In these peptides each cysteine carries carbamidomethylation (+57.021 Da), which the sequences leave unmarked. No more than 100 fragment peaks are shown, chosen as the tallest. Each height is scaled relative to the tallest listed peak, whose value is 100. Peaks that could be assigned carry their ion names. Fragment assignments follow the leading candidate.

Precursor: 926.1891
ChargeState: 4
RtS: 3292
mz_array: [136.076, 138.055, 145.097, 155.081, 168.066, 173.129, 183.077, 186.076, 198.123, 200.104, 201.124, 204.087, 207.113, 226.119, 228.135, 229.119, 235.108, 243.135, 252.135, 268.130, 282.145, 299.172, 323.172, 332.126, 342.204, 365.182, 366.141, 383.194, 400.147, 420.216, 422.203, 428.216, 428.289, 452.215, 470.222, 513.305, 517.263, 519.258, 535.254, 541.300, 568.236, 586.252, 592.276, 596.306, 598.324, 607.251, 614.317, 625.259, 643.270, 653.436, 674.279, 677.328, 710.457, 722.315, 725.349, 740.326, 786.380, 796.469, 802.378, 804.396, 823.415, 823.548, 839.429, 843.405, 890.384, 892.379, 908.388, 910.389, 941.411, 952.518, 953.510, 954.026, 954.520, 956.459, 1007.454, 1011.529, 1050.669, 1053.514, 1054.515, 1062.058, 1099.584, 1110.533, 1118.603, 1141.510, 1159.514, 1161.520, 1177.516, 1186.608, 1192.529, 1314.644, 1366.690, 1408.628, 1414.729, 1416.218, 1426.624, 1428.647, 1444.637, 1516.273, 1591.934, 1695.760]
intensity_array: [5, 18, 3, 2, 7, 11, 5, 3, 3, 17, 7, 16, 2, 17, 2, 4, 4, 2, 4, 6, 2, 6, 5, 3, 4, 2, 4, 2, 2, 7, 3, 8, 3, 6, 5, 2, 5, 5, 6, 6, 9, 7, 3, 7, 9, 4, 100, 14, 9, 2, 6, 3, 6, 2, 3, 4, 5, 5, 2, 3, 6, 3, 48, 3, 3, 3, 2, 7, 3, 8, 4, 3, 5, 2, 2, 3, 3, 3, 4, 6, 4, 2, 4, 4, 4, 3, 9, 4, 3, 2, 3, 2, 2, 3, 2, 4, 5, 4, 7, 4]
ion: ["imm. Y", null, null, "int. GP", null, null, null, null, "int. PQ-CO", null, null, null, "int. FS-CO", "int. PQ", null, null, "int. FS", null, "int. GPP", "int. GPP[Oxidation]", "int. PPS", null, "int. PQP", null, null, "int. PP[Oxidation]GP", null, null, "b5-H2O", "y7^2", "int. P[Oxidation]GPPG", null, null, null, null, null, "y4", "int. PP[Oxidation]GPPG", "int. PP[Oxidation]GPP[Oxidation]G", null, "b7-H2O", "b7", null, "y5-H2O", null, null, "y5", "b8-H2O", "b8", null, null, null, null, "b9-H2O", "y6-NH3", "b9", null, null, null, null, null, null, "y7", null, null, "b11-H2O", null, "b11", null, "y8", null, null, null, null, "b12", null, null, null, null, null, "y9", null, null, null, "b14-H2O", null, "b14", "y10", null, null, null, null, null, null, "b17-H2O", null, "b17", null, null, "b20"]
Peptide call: TGDSGPAGPP[Oxidation]GPP[Oxidation]GPP[Oxidation]GPPGPPSGGYDFSFLPQPP[Oxidation]QEK (speculative, 25%); TGDSGPAGPP[Oxidation]GPP[Oxidation]GPPGPP[Oxidation]GPPSGGYDFSFLPQPP[Oxidation]QEK (speculative, 5%); other (fair, 70%)
These differ only in where the modification sits.
Precursor neutral mass: 3700.727 Da

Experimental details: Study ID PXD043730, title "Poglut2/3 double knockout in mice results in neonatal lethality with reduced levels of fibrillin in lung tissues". Sampled organism(s): Mus musculus. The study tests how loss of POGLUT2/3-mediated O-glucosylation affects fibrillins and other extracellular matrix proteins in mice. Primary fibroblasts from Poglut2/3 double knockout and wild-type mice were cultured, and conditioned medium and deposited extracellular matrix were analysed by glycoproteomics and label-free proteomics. Enzyme used for proteolysis: trypsin. Precursors were fragmented using HCD; instrument: Q Exactive.